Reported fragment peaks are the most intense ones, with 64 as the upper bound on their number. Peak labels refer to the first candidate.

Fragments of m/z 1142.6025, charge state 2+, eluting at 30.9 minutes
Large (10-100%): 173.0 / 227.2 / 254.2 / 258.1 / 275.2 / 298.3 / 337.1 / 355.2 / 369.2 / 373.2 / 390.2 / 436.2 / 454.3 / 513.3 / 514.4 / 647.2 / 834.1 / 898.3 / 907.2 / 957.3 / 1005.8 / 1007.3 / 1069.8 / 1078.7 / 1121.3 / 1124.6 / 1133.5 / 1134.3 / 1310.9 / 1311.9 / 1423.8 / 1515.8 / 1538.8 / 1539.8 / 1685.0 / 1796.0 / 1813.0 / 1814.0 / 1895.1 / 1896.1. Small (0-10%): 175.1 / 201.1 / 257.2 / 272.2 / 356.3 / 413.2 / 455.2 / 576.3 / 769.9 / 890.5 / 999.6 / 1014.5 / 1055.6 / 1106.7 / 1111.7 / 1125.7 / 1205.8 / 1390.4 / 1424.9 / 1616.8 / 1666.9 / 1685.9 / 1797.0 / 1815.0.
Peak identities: y2 (275.2), y3 (390.2), y7 (890.5), y9 (1106.7), y13 (1515.8), y14 (1616.8), y16 (1813.0), y16 2+ (907.2), y18 2+ (1007.3), b2 (173.0), b3 (272.2), b4 (373.2), b18 (1895.1), b19 2+ (1005.8), b20 2+ (1069.8), y2-H2O (257.2), y2-NH3 (258.1), y16-NH3 (1796.0), b3-H2O (254.2), b4-H2O (355.2), b5-H2O (454.3), precursor-H2O 2+ (1133.5), b4-H2O isotope (356.3), b5-H2O isotope (455.2), y16-NH3 isotope (1797.0), y16 isotope (1814.0), b18 isotope (1896.1)
Rank 1: ATVTVPVTPVRGSEEENKDQK
Confidence in the match: 99%
PTMs: none; Theoretical neutral mass: 2283.1707 Da; Matched intensity: 53%; Backbone bonds with an ion: 11 of 20; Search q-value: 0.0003; From protein: REH2 DRSM domain-containing protein (Tb03.26J7.370, Q580M1); Position in protein: 551-571; Residues the ladder does not order: A1-T2, P6-V7, P9-G12, S13-E14, E15-K18

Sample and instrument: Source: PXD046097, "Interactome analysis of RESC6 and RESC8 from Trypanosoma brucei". The sample was prepared from Trypanosoma brucei. Sample conditions: strain: procyclic form 29-13; material: mitochondrial extract; extract: streptavidin pulldown of biotinylated proteins; genotype: RESC8-TurboID, RESC14 RNAi. Digestion: trypsin. The mass spectrometer used was Orbitrap Fusion Lumos, with HCD as the fragmentation method. Fragment tolerance: 0.5 m/z.